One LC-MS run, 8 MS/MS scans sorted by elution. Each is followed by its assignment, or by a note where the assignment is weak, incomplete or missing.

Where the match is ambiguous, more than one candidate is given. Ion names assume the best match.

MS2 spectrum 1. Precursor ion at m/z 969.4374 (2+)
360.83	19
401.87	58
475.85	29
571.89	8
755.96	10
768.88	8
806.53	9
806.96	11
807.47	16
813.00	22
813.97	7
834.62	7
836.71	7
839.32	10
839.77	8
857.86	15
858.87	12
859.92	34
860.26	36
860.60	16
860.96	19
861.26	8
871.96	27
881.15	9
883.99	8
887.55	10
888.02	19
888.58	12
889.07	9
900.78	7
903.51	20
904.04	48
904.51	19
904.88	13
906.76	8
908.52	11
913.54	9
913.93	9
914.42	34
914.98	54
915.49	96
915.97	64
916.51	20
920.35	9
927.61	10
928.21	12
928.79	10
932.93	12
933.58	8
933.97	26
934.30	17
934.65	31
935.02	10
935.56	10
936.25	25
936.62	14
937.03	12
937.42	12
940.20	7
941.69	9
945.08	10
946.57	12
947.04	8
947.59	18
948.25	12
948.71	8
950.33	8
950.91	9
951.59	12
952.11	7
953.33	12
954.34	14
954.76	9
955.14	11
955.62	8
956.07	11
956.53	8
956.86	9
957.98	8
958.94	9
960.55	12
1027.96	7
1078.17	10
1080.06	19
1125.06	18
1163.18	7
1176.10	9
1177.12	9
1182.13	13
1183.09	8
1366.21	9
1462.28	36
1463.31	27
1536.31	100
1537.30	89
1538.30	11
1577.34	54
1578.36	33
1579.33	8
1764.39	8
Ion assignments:
y3 +GER	360.83
y4 +D	475.85
y9	914.98
y10 +P[Oxidation]	1027.96
y11 +P	1125.06
y12 +G	1182.13
y14 +PS	1366.21
y16 +P[Oxidation]G	1536.31
b2 +[TMT6plex]-GD	401.87
b4 +P[Oxidation]G	571.89
b6 +PS	755.96
b7 +G	813.00
b10 +PP[Oxidation]G	1080.06
b14	1462.28
b15 +D	1577.34
b7 13C	813.97
y12 13C	1183.09
b14 13C	1463.31
y16 13C	1537.30
b15 13C	1578.36
Interpretation: [TMT6plex]-GDP[Oxidation]GPSGPP[Oxidation]GPP[Oxidation]GDDGER (confidence 30%) / other (confidence 70%)

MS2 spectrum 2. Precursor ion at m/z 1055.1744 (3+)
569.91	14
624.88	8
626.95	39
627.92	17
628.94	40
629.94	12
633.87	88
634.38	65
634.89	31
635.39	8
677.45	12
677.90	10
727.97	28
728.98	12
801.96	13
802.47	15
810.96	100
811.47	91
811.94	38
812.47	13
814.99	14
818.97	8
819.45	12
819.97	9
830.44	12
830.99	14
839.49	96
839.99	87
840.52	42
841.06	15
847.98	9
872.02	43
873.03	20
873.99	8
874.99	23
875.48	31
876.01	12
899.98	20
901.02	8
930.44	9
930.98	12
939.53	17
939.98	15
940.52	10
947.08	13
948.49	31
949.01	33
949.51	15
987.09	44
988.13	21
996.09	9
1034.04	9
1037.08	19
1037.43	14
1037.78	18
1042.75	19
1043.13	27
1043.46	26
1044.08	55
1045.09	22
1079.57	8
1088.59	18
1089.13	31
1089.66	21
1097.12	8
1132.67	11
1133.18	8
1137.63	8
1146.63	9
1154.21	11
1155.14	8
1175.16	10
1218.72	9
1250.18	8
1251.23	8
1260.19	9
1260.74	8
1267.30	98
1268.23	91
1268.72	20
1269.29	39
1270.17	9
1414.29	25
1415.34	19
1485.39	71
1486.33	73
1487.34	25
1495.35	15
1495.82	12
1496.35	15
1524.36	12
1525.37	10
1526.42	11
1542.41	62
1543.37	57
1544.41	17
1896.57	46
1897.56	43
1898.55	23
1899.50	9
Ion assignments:
y5	569.91
y6 +G	626.95
y7 +T	727.97
y8 +S	814.99
y9 +G	872.02
y11 +PQ	1097.12
y12 +G	1154.21
y13 +P[Oxidation]	1267.30
y14^2+ +S	677.45
y16 +P[Oxidation]G	1524.36
y17^2+ +P	810.96
y18^2+ +G	839.49
y19^2+ +A	875.48
y21^2+ +GS	947.08
y24^2+ +GP[Oxidation]P[Oxidation]	1089.13
y25^2+ +S	1132.67
b5	628.94
b8 +P[Oxidation]GT	899.98
b9 +S	987.09
b10 +G	1044.08
b14	1414.29
b15 +A	1485.39
b16 +G	1542.41
b17^2+ +P	819.97
b20 +P[Oxidation]GS	1896.57
b20^2+	949.01
b24^2+	1146.63
b25^2+ +G	1175.16
b26^2+ +S	1218.72
b27^2+ +T	1268.72
b32^2+	1495.35
y24-H2O^2+	1079.57
b20-H2O^2+	939.53
b21-H2O^2+	996.09
y6 13C	627.92
b5 13C	629.94
y7 13C	728.98
y9 13C	873.03
b8 13C	901.02
b9 13C	988.13
b10 13C	1045.09
y12 13C	1155.14
y13 13C	1268.23
b14 13C	1415.34
y16 13C	1525.37
b16 13C	1543.37
b20 13C	1897.56
Interpretation: [TMT6plex]-GPTGSP[Oxidation]GTSGP[Oxidation]P[Oxidation]GSAGPP[Oxidation]GSP[Oxidation]GPQGSTGPQGIR (confidence 45%) / [TMT6plex]-GP[Oxidation]TGSP[Oxidation]GTSGPP[Oxidation]GSAGPP[Oxidation]GSP[Oxidation]GPQGSTGPQGIR (confidence 10%) / [TMT6plex]-GPTGSP[Oxidation]GTSGPP[Oxidation]GSAGP[Oxidation]P[Oxidation]GSP[Oxidation]GPQGSTGPQGIR (confidence 5%) / other (confidence 40%)
These differ only in where the modification sits.

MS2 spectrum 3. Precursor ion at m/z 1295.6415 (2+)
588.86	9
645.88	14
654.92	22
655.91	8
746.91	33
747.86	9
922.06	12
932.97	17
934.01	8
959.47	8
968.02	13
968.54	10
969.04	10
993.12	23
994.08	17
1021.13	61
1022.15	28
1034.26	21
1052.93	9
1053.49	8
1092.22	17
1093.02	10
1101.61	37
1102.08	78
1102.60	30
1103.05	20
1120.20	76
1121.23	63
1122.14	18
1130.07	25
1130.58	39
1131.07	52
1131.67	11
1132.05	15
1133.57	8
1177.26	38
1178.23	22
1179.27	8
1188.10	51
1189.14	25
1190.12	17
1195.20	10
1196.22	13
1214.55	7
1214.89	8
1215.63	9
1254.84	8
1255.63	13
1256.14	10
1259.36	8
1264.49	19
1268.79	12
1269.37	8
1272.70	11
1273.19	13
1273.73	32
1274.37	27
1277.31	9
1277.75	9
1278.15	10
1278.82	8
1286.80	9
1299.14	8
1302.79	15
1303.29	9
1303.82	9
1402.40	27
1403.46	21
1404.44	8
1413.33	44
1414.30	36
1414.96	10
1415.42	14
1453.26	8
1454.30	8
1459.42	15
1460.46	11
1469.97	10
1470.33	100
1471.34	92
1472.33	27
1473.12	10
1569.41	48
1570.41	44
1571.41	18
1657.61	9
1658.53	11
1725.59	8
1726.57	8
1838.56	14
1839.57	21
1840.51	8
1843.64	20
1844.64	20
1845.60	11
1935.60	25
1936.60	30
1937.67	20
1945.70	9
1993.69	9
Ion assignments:
y5	588.86
y6 +G	645.88
y7 +T	746.91
y9 +GE	932.97
y11 +PT	1131.07
y12 +G	1188.10
y14 +PQ	1413.33
y15 +G	1470.33
y16 +V	1569.41
y18 +GV	1725.59
y19 +P[Oxidation]	1838.56
y20 +P	1935.60
y23^2+ +PP[Oxidation]G	1101.61
y24^2+ +G	1130.58
b5	654.92
b8 +PP[Oxidation]G	922.06
b9 +V	1021.13
b10 +V	1120.20
b11 +G	1177.26
b12 +P	1274.37
b13 +Q	1402.40
b14 +G	1459.42
b16 +PT	1657.61
b18 +GE	1843.64
y13-NH3	1299.14
y15-NH3	1453.26
a9	993.12
a10	1092.22
b5 13C	655.91
y7 13C	747.86
y9 13C	934.01
b9 13C	1022.15
b10 13C	1121.23
b11 13C	1178.23
y12 13C	1189.14
b13 13C	1403.46
y14 13C	1414.30
y15-NH3 13C	1454.30
b14 13C	1460.46
y15 13C	1471.34
y16 13C	1570.41
b16 13C	1658.53
y18 13C	1726.57
b18 13C	1844.64
y20 13C	1936.60
Interpretation: [TMT6plex]-TGPP[Oxidation]GPP[Oxidation]GVVGPQGPTGETGPMGER (confidence 70%) / other (confidence 30%)

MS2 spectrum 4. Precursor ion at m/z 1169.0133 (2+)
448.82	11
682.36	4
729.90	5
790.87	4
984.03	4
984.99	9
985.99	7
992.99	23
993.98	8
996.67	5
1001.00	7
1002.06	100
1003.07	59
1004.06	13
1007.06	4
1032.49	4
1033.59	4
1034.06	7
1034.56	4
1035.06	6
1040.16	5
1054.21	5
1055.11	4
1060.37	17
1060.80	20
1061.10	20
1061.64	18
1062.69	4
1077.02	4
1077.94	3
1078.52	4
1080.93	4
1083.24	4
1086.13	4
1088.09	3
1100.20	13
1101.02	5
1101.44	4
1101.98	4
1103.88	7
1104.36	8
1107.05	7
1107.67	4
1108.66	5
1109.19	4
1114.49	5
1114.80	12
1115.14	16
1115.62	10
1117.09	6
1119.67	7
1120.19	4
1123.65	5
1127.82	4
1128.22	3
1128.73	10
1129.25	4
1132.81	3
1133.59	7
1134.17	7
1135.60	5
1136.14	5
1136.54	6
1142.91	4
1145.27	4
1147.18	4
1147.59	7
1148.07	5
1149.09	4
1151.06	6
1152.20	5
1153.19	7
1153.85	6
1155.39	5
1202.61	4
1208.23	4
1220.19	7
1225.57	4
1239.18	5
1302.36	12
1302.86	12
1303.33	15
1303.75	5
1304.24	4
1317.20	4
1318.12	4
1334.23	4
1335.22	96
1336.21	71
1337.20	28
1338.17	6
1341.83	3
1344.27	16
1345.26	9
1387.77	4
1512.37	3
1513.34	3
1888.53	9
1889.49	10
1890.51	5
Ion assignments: no ion series assigned
Interpretation: unassigned

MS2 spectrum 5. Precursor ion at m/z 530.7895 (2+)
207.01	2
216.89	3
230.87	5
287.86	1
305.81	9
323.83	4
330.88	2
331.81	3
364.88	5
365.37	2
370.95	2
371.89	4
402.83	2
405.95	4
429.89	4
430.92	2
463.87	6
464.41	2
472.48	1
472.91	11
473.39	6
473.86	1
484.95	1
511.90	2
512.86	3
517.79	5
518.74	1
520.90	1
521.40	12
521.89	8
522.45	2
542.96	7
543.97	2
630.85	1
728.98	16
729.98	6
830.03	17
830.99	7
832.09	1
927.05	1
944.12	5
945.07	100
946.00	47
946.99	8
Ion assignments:
y2 +DP	230.87
y3 +T	331.81
y4 +A	402.83
y5 +N[Deamidated]	517.79
b2 +[TMT6plex]-SI	429.89
b3 +I	542.96
b5 +N[Deamidated]A	728.98
b6 +T	830.03
b7 +D	945.07
precursor-H2O^2+	521.40
y5 13C	518.74
b3 13C	543.97
b5 13C	729.98
b6 13C	830.99
b7 13C	946.00
Interpretation: [TMT6plex]-SIIN[Deamidated]ATDP (confidence 90%)
Error: -0.6 ppm
Share of listed intensity explained: 70%
Bond coverage: 6 of 7
Order not shown by the fragments: S1-I2

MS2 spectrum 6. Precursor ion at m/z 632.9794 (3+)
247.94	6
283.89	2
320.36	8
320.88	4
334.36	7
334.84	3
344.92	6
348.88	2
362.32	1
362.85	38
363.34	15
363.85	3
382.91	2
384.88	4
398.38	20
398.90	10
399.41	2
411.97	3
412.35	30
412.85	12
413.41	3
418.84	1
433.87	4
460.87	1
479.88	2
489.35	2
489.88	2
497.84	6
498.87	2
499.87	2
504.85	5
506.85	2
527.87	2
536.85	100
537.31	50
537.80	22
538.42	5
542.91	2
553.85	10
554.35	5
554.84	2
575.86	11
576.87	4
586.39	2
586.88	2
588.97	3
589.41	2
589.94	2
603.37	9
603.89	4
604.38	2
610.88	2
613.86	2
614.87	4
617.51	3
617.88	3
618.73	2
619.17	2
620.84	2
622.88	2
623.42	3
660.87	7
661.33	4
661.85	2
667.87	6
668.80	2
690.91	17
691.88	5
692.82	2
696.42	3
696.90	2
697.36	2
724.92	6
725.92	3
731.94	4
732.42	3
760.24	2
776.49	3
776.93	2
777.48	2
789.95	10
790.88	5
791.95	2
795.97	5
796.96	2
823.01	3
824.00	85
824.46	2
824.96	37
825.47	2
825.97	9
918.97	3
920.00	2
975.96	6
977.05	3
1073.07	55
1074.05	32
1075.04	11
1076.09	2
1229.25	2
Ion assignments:
y4	433.87
y5 +A	504.85
y6 +A	575.86
y7 +D	690.91
y8 +V	789.95
y9 +Q[Deamidated]	918.97
y10 +G	975.96
y11 +P	1073.07
y11^2+	536.85
y12^2+ +V	586.39
y15^2+ +WHG	776.49
b1 +[TMT6plex]-D	344.92
b3 +WH	667.87
b4 +G	724.92
b4^2+	362.85
b5 +V	824.00
b5^2+	412.35
b8^2+ +PGQ[Deamidated]	553.85
b9^2+ +V	603.37
b12^2+ +DAA	731.94
y6 13C	576.87
b3 13C	668.80
y7 13C	691.88
b4 13C	725.92
y8 13C	790.88
y9 13C	920.00
y10 13C	977.05
y11 13C	1074.05
Interpretation: [TMT6plex]-DWHGVPGQ[Deamidated]VDAAMAGR (confidence 95%)
Error: +0.7 ppm
Share of listed intensity explained: 56%
Bond coverage: 11 of 15
Order not shown by the fragments: W2-H3, M13-R16

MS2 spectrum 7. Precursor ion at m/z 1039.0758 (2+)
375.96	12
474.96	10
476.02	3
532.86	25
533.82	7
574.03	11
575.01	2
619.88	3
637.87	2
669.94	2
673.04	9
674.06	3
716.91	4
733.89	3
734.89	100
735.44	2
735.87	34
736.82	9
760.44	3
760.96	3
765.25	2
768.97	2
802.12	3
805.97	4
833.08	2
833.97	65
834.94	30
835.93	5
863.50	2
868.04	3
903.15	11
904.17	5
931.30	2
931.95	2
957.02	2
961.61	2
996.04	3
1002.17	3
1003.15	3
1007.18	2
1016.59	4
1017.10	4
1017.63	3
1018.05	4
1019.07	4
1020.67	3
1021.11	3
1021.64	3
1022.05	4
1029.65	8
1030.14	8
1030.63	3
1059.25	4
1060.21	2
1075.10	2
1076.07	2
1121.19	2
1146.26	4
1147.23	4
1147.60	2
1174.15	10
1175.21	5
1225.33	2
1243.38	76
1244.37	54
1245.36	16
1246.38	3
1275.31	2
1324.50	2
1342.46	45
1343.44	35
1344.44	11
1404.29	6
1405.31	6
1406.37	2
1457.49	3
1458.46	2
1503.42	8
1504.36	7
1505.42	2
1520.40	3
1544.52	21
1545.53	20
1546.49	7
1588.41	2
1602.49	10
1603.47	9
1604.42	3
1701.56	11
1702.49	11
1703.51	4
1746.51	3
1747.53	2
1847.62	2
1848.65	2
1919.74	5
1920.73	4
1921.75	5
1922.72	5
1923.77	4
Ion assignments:
y1 +K[TMT6plex]	375.96
y2 +V	474.96
y3 +V	574.03
y4 +V	673.04
y5 +E	802.12
y7 +VT	1002.17
y8 +G	1059.25
y10 +PS	1243.38
y11 +V	1342.46
y12 +D	1457.49
y13 +S	1544.52
y15 +SD	1746.51
b3 +[TMT6plex]-TSD	532.86
b4 +S	619.88
b5 +D	734.89
b6 +V	833.97
b9 +PSG	1075.10
b10 +V	1174.15
b11 +T	1275.31
b12 +E	1404.29
b13 +V	1503.42
b14 +V	1602.49
b15 +V	1701.56
y10-H2O	1225.33
y11-H2O	1324.50
b5-H2O	716.91
a6	805.97
y6 or a7	903.15
precursor-H2O^2+	1029.65
y2 13C	476.02
b3 13C	533.82
y3 13C	575.01
y4 13C	674.06
b6 13C	834.94
y8 13C	1060.21
b10 13C	1175.21
y10 13C	1244.37
y11 13C	1343.44
b12 13C	1405.31
y12 13C	1458.46
b13 13C	1504.36
y13 13C	1545.53
b14 13C	1603.47
b15 13C	1702.49
y15 13C	1747.53
Interpretation: [TMT6plex]-TSDSDVPSGVTEVVVK[TMT6plex] (confidence 99%)
Error: +0.7 ppm
Share of listed intensity explained: 74%
Bond coverage: 13 of 15
Order not shown by the fragments: S2-D3, P7-S8

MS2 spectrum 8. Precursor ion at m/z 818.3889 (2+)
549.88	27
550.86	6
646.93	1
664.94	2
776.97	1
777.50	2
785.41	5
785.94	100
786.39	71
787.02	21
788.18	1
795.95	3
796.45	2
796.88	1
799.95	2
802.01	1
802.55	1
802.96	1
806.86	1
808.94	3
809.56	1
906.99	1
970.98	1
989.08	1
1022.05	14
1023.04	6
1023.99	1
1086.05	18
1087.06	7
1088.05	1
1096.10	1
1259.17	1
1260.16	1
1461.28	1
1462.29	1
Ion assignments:
y4	549.88
b7	1086.05
precursor-H2O^2+	808.94
y4 13C	550.86
b7 13C	1087.06
Interpretation: [TMT6plex]-M[Oxidation]YTGLC[Carbamidomethyl]N[Deamidated]FVER (confidence 40%) / other (confidence 60%)

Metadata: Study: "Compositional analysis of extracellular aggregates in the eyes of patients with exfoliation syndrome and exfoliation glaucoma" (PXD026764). Taxonomy: Homo sapiens. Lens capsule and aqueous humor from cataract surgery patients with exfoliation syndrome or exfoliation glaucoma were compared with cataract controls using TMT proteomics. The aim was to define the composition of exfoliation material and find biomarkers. Capsules decellularized, lysed in SDS, S-trap trypsin digestion, TMT 11-plex labeling, pH 9 reversed-phase step elution by ACN percentage, then low-pH C18 nanoLC on Orbitrap Fusion with MS3 reporter detection. Experimental condition: material: lens capsule; fraction: 17% acetonitrile elution step. Proteins were cut into peptides with trypsin. Spectra from Orbitrap Fusion, fragmentation method CID. Fragment tolerance: 0.5 m/z.